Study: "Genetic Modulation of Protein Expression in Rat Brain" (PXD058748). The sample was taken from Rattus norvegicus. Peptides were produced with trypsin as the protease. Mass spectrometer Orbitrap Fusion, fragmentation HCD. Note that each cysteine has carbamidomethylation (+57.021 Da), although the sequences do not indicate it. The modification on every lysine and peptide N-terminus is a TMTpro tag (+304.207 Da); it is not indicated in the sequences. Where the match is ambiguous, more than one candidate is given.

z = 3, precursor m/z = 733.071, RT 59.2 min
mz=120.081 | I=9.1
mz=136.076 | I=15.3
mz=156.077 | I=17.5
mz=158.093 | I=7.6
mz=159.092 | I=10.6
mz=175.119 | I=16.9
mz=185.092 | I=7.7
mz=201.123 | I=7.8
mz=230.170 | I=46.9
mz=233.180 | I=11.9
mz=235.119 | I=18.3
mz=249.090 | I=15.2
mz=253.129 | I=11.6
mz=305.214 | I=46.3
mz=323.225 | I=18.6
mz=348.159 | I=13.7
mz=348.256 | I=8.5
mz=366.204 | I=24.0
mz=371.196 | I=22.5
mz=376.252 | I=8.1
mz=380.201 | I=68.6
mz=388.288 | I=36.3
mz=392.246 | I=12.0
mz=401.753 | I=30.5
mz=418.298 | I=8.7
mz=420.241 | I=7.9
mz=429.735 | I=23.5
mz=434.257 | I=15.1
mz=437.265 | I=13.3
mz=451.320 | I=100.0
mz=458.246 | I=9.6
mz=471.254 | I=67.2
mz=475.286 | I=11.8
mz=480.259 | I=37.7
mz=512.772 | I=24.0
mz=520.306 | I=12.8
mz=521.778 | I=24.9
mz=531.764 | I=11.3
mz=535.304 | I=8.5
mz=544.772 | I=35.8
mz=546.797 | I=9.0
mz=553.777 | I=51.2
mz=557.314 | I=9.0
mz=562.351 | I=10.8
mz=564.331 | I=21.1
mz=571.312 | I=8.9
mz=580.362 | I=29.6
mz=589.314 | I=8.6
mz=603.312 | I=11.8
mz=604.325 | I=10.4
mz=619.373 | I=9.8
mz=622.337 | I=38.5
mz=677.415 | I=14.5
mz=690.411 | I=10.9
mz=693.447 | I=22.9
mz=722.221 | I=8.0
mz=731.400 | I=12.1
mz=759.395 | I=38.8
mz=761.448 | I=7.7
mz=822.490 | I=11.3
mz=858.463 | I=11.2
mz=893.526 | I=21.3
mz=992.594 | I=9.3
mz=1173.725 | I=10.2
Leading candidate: ETSHVTM(+15.99)VVAELEK, probability 0.99
Modifications: oxidation on M7
Theoretical neutral mass: 2196.1957 Da
Intensity explained: 57%
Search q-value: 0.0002
Protein: E3 ubiquitin-protein transferase MAEA (Maea, Q5RKJ1)
Protein positions: 43-56
Organism: Rattus norvegicus
Matched peaks: int(VT) at 201.123, int(TM(+15.99)) at 249.090, whole tag at 305.214, int(VTM(+15.99)) at 348.159, b4-H2O++ at 371.196, b4++ at 380.201, b5++ at 429.735, b1 at 434.257, y1 at 451.320, b6-H2O++ at 471.254, b6++ at 480.259, b2 at 535.304, b7-H2O++ at 544.772, b7++ at 553.777, y2-H2O at 562.351, y2 at 580.362, b8++ at 603.312, b3-H2O at 604.325, b3 at 622.337, y3 at 693.447, a4 at 731.400, b4 at 759.395, y4 at 822.490, b5 at 858.463, y5 at 893.526, y6 at 992.594